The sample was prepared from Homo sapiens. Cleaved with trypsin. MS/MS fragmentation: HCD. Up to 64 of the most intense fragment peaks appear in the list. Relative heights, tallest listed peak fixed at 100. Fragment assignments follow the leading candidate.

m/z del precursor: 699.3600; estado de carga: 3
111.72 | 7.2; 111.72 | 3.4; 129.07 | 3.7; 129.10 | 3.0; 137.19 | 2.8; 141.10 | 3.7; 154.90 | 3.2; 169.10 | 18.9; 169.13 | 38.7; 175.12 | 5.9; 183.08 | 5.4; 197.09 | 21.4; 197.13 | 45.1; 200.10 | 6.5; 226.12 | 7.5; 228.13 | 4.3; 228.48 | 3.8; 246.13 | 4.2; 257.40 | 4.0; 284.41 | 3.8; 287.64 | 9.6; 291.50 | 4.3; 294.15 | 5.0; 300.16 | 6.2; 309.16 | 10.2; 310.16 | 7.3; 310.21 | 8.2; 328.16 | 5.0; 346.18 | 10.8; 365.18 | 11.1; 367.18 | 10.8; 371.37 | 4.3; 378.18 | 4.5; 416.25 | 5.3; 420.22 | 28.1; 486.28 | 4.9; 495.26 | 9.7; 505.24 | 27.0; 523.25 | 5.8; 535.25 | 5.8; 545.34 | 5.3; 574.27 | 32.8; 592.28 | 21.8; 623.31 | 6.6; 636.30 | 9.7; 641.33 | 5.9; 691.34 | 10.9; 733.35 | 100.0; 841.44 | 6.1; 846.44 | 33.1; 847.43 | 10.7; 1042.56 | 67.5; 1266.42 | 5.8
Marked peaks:
129.07	internal AG
141.10	internal AP-28
169.10	internal AP
169.13	internal PV-28
175.12	y1
197.09	b2-18
197.13	internal PV
200.10	internal QA
226.12	internal QP
228.13	internal VQ
294.15	b3-18
310.21	internal PVL
328.16	internal QAQ
365.18	b4-18
367.18	y7(2+)
420.22	y4
523.25	b6-18
535.25	y5
636.30	y6
733.35	y7
846.44	y8
1042.56	y10
Assignment: (+42.01)-TAPAGTSVQAQPVLPTDSASR, 90%
Modifications: acetylation on the N-terminus | Molecular formula: C88H146N26O33 | Matched intensity: 64% | Backbone bonds with an ion: 7 of 20 | From protein: Brevican core protein (BCAN, Q96GW7) | Location: 618-638 | Organism: Homo sapiens | Measured neutral mass: 2095.058 Da | Stretches of unproven order: T1-Q11, P12-V13, S18-S20